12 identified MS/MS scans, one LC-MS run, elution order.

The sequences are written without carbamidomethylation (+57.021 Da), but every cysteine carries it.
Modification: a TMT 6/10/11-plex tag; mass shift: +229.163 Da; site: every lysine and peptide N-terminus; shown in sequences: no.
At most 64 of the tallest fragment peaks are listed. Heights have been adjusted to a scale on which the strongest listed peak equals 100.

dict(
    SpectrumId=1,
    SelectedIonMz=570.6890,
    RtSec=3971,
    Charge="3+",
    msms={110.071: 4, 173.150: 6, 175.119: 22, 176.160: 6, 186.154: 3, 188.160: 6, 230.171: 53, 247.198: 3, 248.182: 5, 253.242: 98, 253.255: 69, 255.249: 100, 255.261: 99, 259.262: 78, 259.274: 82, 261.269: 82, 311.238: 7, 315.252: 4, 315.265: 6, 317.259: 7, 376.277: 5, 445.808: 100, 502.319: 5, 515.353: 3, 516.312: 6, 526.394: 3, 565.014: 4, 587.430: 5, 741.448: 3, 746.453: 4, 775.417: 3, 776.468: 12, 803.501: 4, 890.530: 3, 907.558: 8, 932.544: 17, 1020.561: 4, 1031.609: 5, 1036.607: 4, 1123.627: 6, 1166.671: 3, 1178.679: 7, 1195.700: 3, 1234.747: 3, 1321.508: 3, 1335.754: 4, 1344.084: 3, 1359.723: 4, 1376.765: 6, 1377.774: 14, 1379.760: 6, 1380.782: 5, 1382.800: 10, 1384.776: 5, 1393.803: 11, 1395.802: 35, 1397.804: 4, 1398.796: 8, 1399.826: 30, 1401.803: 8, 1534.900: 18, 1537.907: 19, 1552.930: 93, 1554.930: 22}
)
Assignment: KSEEVFKR
Confidence: 90%
Other contenders: none close
Error: +0.4 ppm
Backbone bonds with an ion: 7 of 7
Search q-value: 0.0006
Explained peaks:
mz,ion
230.171,intact tag
175.119,y1
932.544,b4
907.558,y5
1178.679,b6
516.312,b5++
1123.627,y7
1031.609,b5
587.430,b1
565.014,prec-NH3+++
803.501,b3
1036.607,y6
515.353,y2-NH3
890.530,y5-NH3

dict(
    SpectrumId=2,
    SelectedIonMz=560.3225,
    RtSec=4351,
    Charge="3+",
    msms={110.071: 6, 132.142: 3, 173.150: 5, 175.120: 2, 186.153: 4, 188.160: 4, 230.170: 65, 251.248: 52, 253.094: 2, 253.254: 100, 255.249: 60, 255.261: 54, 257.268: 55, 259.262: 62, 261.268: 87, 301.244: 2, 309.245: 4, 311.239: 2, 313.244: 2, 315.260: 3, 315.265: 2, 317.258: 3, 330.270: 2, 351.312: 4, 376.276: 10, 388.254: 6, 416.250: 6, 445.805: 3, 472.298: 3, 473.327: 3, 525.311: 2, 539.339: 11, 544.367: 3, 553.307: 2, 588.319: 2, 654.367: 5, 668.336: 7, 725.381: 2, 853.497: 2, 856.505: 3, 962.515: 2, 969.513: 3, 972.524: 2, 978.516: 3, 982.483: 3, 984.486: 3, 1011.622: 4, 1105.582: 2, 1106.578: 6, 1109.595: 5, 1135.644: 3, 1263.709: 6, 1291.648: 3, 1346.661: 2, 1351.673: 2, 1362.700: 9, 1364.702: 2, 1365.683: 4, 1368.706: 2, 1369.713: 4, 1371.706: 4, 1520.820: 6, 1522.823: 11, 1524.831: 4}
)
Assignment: WHDKDYK
Confidence: 90%
Other contenders: none close
Error: +0.6 ppm
Backbone bonds with an ion: 6 of 6
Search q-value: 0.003
Protein: Small ribosomal subunit protein uS12 (MGAL_10B005683, A0A8B6DVT2)
Explained peaks:
mz,ion
230.170,intact tag
539.339,y2
376.276,y1
668.336,b3
110.071,Imm-H
388.254,a1
1263.709,y6
416.250,b1
654.367,y3
1011.622,y4
553.307,b2
525.311,a2

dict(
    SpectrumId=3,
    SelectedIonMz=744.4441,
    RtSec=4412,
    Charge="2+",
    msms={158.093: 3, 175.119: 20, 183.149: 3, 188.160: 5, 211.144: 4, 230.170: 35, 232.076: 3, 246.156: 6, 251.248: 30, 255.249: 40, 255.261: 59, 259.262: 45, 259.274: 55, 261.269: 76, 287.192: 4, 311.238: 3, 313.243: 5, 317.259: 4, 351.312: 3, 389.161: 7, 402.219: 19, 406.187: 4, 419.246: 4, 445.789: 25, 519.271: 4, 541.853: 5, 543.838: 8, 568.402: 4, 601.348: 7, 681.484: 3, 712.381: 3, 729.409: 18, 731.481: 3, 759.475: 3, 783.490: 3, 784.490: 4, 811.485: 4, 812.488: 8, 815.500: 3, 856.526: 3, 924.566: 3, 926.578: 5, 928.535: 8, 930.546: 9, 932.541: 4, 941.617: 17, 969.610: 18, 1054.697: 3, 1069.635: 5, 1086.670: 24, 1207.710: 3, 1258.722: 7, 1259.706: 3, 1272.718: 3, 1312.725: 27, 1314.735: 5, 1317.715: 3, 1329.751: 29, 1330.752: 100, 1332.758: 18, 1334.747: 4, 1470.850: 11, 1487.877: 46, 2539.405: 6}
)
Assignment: GDKPIICAR
Confidence: 99%
Other contenders: none close
Error: +2.7 ppm
Backbone bonds with an ion: 8 of 8
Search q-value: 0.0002
Protein: Protein disulfide-isomerase (MGAL_10B041861, A0A8B6G1S8)
Explained peaks:
mz,ion
1487.877,prec
230.170,intact tag
1086.670,y7
175.119,y1
402.219,b2
729.409,y6
969.610,b5
941.617,a5
543.838,y7++
389.161,y3-NH3
601.348,y8++
246.156,y2
1069.635,y7-NH3
541.853,b6++
519.271,y4
406.187,y3
287.192,b1
731.481,a3
759.475,b3
712.381,y6-NH3
856.526,b4
158.093,y1-NH3

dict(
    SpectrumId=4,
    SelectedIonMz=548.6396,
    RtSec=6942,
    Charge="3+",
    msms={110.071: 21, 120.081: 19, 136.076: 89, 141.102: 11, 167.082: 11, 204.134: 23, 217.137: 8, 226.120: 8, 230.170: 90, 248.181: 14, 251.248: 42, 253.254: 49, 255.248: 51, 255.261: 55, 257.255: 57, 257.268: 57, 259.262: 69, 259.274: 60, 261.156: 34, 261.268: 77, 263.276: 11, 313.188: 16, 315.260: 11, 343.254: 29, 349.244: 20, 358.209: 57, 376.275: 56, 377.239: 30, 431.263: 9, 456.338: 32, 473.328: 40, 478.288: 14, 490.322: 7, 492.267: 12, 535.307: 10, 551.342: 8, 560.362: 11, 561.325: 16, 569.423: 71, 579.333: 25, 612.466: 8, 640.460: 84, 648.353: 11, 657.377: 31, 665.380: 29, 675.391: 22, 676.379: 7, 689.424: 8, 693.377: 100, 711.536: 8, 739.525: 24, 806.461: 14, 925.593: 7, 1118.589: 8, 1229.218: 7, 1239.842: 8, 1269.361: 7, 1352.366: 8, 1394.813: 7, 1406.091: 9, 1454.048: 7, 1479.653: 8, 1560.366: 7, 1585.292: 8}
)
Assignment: FTTNLYDSPK
Confidence: 99%
Other contenders: none close
Error: -0.2 ppm
Backbone bonds with an ion: 9 of 9
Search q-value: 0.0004
Explained peaks:
mz,ion
693.377,b4
230.170,intact tag
136.076,Imm-Y
376.275,y1
473.328,y2
657.377,y4-H2O
377.239,b1
665.380,a4
579.333,b3
675.391,y4
349.244,a1
120.081,Imm-F
561.325,b3-H2O
478.288,b2
806.461,b5
560.362,y3
551.342,a3

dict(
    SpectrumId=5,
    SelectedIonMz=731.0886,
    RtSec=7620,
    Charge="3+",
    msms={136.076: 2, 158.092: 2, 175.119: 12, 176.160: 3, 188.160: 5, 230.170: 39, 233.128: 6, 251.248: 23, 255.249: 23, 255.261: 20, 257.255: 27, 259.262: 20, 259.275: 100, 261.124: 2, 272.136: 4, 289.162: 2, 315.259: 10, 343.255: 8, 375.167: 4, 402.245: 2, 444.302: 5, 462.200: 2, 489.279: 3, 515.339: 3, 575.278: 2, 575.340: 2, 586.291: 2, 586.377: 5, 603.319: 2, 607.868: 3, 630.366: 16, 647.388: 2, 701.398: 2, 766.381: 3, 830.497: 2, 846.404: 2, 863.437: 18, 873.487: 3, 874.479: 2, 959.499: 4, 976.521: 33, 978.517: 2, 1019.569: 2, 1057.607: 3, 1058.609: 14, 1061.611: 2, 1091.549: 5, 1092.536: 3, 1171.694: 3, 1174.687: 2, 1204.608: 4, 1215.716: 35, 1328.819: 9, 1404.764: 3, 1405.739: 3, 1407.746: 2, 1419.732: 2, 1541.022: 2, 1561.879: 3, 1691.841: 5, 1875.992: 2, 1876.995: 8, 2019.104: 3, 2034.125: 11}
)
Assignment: LTADKLDLPYNSLNR
Confidence: 99%
Other contenders: none close
Error: +1.2 ppm
Backbone bonds with an ion: 13 of 14
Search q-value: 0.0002
Protein: Metalloendopeptidase (MGAL_10B008861, A0A8B6E1G7)
Explained peaks:
mz,ion
230.170,intact tag
976.521,y8
863.437,y7
630.366,b4
175.119,y1
315.259,a1
1328.819,b8
343.255,b1
1091.549,y9
586.377,internal DKL
444.302,b2
959.499,y8-NH3
272.136,y2-NH3
375.167,internal PYN
1561.879,y11
489.279,y4
766.381,y6
515.339,b3
846.404,y7-NH3
402.245,y3
462.200,internal PYNS
289.162,y2
874.479,y13++
136.076,Imm-Y
158.092,y1-NH3
603.319,y5
575.278,internal PYNSL
586.291,y5-NH3

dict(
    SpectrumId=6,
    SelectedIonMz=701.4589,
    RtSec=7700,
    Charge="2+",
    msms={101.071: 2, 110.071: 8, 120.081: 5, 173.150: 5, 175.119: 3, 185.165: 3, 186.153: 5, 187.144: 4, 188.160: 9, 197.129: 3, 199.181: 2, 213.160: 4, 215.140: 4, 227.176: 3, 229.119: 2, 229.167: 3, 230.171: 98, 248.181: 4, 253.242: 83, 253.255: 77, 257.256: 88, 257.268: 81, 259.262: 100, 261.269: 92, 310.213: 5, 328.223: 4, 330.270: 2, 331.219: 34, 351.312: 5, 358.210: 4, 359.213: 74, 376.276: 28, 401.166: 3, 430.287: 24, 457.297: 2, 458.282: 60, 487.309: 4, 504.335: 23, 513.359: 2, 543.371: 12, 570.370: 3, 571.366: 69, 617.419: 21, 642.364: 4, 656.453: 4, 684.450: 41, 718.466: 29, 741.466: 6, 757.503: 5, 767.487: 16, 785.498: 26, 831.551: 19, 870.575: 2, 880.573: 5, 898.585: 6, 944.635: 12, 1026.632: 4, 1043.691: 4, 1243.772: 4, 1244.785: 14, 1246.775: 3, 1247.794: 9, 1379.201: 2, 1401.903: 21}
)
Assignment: EVLLTLQK
Confidence: 99%
Other contenders: none close
Error: +1.7 ppm
Backbone bonds with an ion: 7 of 7
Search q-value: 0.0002
Protein: EMC1 first beta-propeller domain-containing protein (MGAL_10B046302, A0A8B6EYZ0)
Explained peaks:
mz,ion
230.171,intact tag
359.213,b1
571.366,b3
458.282,b2
684.450,b4
331.219,a1
718.466,y4
376.276,y1
785.498,b5
430.287,a2
504.335,y2
1401.903,prec
617.419,y3
831.551,y5
767.487,b5-H2O
543.371,a3
944.635,y6
898.585,b6
880.573,b6-H2O
757.503,a5
310.213,internal LLT-H2O
1026.632,b7
487.309,y2-NH3
656.453,a4
328.223,internal LLT
101.071,Imm-Q

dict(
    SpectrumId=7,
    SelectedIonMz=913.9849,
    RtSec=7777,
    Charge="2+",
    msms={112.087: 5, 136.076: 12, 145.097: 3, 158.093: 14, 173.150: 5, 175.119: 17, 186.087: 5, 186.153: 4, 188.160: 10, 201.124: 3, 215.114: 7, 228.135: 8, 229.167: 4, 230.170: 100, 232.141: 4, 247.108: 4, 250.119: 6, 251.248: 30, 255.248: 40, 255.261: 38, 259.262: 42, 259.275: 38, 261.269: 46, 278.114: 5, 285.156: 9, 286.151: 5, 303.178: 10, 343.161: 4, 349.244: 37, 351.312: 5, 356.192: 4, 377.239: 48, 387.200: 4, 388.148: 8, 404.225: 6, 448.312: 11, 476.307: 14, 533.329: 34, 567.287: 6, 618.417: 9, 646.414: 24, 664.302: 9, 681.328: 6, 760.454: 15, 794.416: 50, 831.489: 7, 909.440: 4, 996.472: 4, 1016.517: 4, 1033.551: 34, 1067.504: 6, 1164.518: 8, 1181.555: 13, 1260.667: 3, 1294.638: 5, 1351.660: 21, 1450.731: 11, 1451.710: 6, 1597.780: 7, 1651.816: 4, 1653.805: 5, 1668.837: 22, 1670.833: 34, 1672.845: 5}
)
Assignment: FVGINASDINYTAGR
Confidence: 99%
Other contenders: none close
Error: +1.5 ppm
Backbone bonds with an ion: 14 of 14
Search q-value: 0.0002
Protein: Enoyl reductase (ER) domain-containing protein (MGAL_10B037349, A0A8B6CCE9)
Explained peaks:
mz,ion
230.170,intact tag
794.416,y7
377.239,b1
349.244,a1
1033.551,b8
533.329,b3
646.414,b4
1351.660,y13
175.119,y1
760.454,b5
476.307,b2
158.093,y1-NH3
1181.555,y11
136.076,Imm-Y
448.312,a2
1450.731,y14
303.178,y3
285.156,internal GIN
664.302,y6-NH3
618.417,a4
388.148,internal NASD
228.135,internal IN
1164.518,y11-NH3
831.489,b6
215.114,y2-NH3
250.119,internal NY-CO
567.287,y5
404.225,y4
1067.504,y10
681.328,y6
1294.638,y12
186.087,internal NA
278.114,internal NY
286.151,y3-NH3
112.087,Imm-R-NH3
232.141,y2
356.192,internal GINA
996.472,y9
1016.517,b8-NH3
387.200,y4-NH3
343.161,internal DIN
909.440,y8
1260.667,b10

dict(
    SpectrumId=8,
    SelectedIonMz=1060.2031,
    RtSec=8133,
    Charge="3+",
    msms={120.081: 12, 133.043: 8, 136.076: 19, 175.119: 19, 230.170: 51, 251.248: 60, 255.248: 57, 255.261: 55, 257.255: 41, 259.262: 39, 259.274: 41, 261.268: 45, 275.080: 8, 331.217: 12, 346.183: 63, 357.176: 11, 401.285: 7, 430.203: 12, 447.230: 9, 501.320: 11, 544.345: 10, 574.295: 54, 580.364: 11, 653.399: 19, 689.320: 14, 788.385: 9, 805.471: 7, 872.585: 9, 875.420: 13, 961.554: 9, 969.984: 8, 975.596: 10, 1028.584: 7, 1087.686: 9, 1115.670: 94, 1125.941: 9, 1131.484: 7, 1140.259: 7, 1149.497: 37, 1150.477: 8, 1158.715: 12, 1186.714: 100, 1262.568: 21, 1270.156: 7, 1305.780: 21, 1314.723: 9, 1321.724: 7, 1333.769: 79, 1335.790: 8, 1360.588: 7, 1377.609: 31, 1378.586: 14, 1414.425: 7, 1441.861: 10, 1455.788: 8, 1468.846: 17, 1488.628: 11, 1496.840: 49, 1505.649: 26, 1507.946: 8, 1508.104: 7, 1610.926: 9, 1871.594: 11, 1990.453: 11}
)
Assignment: TLKAENAFYLQDICNSVDTTM(ox)NR
Confidence: 90%
Other contenders: none close
Error: +1.1 ppm
Backbone bonds with an ion: 10 of 22
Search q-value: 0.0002
Protein: VWFD domain-containing protein (MGAL_10B092382A, A0A8B6HNF8)
Explained peaks:
mz,ion
1186.714,b7
1115.670,b6
1333.769,b8
574.295,y5-CH4SO
230.170,intact tag
1496.840,b9
1505.649,y13-CH4SO
1262.568,y11-CH4SO
1305.780,a8
136.076,Imm-Y
175.119,y1
1468.846,a9
689.320,y6-CH4SO
875.420,y8-CH4SO
1158.715,a7
120.081,Imm-F
331.217,b1
501.320,b5++
357.176,internal LQD
1087.686,a6
788.385,y7-CH4SO
872.585,b4
133.043,Imm-C(cam)
401.285,b3++
805.471,b10++

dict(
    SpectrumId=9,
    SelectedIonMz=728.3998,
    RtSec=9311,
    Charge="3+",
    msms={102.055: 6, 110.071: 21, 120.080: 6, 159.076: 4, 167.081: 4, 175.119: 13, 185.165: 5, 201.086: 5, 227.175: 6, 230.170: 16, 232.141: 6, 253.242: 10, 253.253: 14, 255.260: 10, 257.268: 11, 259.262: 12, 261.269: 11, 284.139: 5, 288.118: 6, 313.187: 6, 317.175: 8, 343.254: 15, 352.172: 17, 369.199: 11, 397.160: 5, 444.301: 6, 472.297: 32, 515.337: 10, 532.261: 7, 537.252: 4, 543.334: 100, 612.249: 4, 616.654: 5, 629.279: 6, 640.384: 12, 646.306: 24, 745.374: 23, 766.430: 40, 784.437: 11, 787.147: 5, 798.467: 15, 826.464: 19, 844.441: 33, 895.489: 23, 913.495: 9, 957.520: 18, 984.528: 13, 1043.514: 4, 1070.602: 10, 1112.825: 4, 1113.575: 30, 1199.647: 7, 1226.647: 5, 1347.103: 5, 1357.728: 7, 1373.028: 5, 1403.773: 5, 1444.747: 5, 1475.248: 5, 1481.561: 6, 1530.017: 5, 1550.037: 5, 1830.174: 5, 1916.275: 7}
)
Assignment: LEAPWSAELLVVNYHGR
Confidence: 99%
Other contenders: none close
Error: +1.7 ppm
Backbone bonds with an ion: 16 of 16
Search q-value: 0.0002
Explained peaks:
mz,ion
543.334,b3
844.441,y7
472.297,b2
1113.575,b8
646.306,y5
895.489,b6-H2O
745.374,y6
110.071,Imm-H
826.464,b5
957.520,y8
352.172,y3-NH3
230.170,intact tag
343.254,b1
798.467,a5
175.119,y1
984.528,b7
640.384,b4
369.199,y3
1070.602,y9
515.337,a3
913.495,b6
1199.647,y10
1357.728,y12
532.261,y4
313.187,internal VVN
232.141,y2
227.175,internal LL
444.301,a2
288.118,internal SAE
629.279,y5-NH3
102.055,Imm-E
1226.647,b9
201.086,internal EA
284.139,internal PW
159.076,internal SA

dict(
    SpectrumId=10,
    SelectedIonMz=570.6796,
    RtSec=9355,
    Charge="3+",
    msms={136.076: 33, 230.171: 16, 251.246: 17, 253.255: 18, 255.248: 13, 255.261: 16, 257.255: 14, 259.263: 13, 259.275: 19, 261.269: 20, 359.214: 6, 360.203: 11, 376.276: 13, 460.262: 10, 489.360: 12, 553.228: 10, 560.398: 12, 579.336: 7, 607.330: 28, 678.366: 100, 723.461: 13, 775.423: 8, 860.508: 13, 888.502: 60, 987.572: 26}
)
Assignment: ETFAPIVYALK
Confidence: 99%
Other contenders: none close
Error: +0.0 ppm
Backbone bonds with an ion: 10 of 10
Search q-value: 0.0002
Protein: aldehyde dehydrogenase (NAD(+)) (MGAL_10B008825, A0A8B6G8I1)
Explained peaks:
mz,ion
678.366,b4
888.502,b6
136.076,Imm-Y
607.330,b3
987.572,b7
230.171,intact tag
723.461,y4
860.508,a6
376.276,y1
560.398,y3
489.360,y2
460.262,b2
775.423,b5
579.336,a3
359.214,b1

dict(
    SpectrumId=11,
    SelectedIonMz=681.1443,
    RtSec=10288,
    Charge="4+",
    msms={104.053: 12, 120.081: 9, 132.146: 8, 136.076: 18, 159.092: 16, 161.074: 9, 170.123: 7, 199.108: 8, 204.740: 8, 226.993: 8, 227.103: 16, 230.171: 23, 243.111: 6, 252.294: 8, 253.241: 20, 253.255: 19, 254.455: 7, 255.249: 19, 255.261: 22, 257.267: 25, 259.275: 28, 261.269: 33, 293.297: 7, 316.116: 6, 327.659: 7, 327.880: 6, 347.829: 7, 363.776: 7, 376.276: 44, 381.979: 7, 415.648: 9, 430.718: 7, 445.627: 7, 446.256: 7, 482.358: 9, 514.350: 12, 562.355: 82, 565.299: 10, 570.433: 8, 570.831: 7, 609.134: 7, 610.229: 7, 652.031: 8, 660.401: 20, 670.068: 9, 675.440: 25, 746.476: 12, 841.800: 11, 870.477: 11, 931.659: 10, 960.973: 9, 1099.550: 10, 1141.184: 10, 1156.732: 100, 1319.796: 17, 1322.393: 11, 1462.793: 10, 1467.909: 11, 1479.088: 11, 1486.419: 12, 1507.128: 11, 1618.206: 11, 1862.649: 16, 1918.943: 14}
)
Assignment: KVEVLEYPELGMEAIWK
Confidence: 90%
Other contenders: none close
Error: +1.8 ppm
Backbone bonds with an ion: 7 of 16
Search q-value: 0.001
Protein: fumarate hydratase (MGAL_10B058932, A0A8B6CSE8)
Explained peaks:
mz,ion
1156.732,b6
562.355,y2
376.276,y1
675.440,y3
230.171,intact tag
660.401,b7++
136.076,Imm-Y
1319.796,b7
159.092,Imm-W
746.476,y4
104.053,Imm-M
514.350,b5++

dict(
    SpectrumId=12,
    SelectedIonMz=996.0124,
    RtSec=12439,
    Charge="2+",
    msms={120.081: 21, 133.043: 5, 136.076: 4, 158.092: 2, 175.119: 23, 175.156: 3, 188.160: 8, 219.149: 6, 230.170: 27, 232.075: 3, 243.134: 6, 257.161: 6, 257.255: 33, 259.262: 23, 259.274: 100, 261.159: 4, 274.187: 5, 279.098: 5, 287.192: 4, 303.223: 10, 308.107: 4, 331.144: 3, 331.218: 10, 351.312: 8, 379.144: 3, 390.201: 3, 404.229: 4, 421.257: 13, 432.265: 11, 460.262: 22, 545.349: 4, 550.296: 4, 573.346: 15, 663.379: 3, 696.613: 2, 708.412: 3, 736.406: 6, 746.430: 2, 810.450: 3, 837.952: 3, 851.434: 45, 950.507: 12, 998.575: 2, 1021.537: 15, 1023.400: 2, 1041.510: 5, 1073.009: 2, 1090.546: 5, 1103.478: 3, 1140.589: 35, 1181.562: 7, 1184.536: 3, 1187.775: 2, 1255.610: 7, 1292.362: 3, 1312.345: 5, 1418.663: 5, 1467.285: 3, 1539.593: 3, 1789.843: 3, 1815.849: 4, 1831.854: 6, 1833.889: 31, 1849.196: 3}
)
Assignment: TELYDVACFLEFVR
Confidence: 99%
Other contenders: none close
Error: +1.5 ppm
Backbone bonds with an ion: 13 of 13
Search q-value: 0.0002
Explained peaks:
mz,ion
851.434,b5
1140.589,y9
230.170,intact tag
175.119,y1
460.262,b2
120.081,Imm-F
1021.537,b7
573.346,b3
421.257,y3
950.507,b6
432.265,a2
303.223,a1
331.218,b1
1255.610,y10
1181.562,b8
243.134,internal EL
736.406,b4
257.161,y2-NH3
133.043,Imm-C(cam)
274.187,y2
279.098,internal YD
1418.663,y11
1041.510,y8
404.229,y3-NH3
261.159,internal FL
136.076,Imm-Y
308.107,internal CF
550.296,y4
545.349,a3
232.075,internal AC
810.450,y6
663.379,y5
390.201,internal FLE
331.144,internal VAC
379.144,internal ACF
708.412,a4
158.092,y1-NH3

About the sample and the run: Organism(s): Mytilus galloprovincialis. Conditions of this sample: material: oocytes; multiplexed conditions: seawater control, DMSO 1.5 M, ethylene glycol 1.5 M, each cryoprotectant with flash freezing or monitored slow freezing; fraction: 6. The protein sample was treated with trypsin for digestion. The mass spectrometer was LTQ Orbitrap Elite.